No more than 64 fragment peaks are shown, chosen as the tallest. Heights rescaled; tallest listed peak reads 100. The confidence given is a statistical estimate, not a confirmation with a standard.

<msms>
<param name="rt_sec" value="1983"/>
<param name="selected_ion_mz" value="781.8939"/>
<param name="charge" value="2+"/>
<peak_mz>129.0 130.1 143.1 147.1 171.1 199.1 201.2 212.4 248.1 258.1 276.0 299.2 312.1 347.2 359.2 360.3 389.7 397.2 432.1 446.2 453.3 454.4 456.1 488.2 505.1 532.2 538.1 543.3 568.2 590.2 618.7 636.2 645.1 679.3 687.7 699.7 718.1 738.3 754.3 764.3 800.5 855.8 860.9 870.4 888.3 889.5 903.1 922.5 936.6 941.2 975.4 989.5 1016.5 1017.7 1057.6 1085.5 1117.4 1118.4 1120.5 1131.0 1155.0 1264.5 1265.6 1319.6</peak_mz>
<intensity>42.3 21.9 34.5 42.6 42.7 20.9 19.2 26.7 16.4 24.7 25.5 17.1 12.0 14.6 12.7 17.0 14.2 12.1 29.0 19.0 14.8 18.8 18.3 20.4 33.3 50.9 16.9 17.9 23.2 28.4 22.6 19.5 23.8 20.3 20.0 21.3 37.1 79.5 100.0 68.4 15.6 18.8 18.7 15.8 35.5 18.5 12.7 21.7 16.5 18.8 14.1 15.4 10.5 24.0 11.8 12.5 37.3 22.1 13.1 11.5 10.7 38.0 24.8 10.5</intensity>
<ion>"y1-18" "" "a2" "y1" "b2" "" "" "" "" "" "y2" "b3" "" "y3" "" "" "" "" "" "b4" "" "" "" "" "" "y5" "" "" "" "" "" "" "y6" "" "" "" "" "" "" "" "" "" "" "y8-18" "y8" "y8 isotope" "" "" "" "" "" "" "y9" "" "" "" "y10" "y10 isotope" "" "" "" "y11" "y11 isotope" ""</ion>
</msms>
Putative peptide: AVQFTQENLGQAEK (very strong, 99%)
Modified residues: none | Chemical formula: C67H107N19O24 | Calculated mass: 1561.7736 Da | Mass error: -0.2 ppm | Share of listed intensity explained: 33% | Cleavages seen: 10 of 13 | Observed mass: 1561.773 Da

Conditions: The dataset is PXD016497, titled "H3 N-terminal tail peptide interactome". Derived from Xenopus laevis. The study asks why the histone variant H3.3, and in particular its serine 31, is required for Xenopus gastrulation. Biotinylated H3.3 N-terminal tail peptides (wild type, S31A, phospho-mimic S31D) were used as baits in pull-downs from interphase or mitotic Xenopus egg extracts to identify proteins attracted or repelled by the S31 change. Recorded for this sample: material: egg extract; extract: biotinylated H3.3 N-terminal tail peptide pull-down, streptavidin beads. The peptides result from digestion with trypsin. The mass spectrometer used was Orbitrap Fusion, with HCD as the fragmentation method. MS2 resolution: low (0.5 m/z tolerance).